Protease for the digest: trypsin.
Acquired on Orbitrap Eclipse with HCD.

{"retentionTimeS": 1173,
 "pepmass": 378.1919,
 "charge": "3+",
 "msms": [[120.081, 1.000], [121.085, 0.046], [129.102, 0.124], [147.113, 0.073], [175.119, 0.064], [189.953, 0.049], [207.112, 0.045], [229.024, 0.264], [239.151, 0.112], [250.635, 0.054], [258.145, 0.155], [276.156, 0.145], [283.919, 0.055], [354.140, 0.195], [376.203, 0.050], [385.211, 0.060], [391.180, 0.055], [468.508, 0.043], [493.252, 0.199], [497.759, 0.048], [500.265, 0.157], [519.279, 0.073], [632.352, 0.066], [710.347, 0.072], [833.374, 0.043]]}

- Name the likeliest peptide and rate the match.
  FSEHIKDEK
Confidence: secure, 99%

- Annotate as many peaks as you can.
  y1 at 147.113; y2 at 276.156; y3 at 391.180; y4 at 519.279; y6++ at 385.211; y8++ at 493.252; y1-H2O at 129.102; y2-H2O at 258.145; a2 at 207.112; SEH internal at 354.140; F immonium at 120.081; F immonium isotope at 121.085

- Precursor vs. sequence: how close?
  m/z calculated: 378.1926. Resulting error: -1.9 ppm.

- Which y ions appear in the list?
  y1, y2, y3, y4, y6 and y8.

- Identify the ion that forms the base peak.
  That's F immonium at m/z 120.081, in other words the immonium ion of phenylalanine.